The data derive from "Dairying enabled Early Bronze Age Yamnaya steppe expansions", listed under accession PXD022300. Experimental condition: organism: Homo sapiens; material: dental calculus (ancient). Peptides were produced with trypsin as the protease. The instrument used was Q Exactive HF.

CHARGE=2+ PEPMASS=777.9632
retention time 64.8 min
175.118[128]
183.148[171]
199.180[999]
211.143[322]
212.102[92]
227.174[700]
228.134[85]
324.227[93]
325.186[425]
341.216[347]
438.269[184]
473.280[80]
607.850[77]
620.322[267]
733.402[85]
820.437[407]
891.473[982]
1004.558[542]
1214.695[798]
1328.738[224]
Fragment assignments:
  620.322 y6
  733.402 y7
  820.437 y8
  891.473 y9
  1004.558 y10
  1214.695 y12
  607.850 y12^2
  1328.738 y13
  227.174 b2
  341.216 b3
  438.269 b4
  199.180 a2
  183.148 int(PL-28)
  211.143 int(PL)
  212.102 int(NP)
  228.134 int(IN)
  324.227 int(PLI)
  325.186 int(INP)
Interpretation: IINPLIASLGSTEVK, 0.99
Modified residues: none
Elemental formula: C70H123N17O22
Backbone bonds with an ion: 8 of 14
Neutral mass: 1553.912 Da